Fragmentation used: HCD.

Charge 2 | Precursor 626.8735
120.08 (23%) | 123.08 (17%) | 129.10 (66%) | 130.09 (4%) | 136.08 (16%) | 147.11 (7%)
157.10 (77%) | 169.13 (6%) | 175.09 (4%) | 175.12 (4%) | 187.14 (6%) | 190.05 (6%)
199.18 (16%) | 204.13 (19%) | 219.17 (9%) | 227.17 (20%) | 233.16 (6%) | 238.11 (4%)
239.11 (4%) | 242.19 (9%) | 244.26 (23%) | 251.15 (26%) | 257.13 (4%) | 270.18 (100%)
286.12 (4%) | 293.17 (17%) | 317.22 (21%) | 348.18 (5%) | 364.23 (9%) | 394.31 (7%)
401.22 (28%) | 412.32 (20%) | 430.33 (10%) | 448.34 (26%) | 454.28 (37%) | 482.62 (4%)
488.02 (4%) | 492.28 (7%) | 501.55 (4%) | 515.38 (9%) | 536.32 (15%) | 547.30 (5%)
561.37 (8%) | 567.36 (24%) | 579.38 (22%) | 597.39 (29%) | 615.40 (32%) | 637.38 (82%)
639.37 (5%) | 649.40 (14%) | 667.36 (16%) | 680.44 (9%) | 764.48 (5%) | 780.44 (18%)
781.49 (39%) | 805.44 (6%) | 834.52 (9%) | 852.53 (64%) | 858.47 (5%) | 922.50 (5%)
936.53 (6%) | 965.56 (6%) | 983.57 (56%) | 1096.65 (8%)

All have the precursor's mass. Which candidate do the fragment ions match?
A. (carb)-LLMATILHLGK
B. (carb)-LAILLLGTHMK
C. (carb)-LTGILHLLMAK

Answer: A
Match counts for b and y ions: 14 for A, 3 for B and 3 for C.

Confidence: 0.99
Peak assignments:
- a_1, 129.10
- y_1-17, 130.09
- y_1, 147.11
- b_1, 157.10
- internal IL-28, 199.18
- y_2, 204.13
- internal IL, 227.17
- a_2, 242.19
- internal LH, 251.15
- b_2, 270.18
- y_3, 317.22
- internal ILH, 364.23
- b_3, 401.22
- y_4, 454.28
- y_5, 567.36
- y_6, 680.44
- y_7, 781.49
- y_8-18, 834.52
- y_8, 852.53
- b_8, 936.53
- y_9-18, 965.56
- y_9, 983.57
- y_10, 1096.65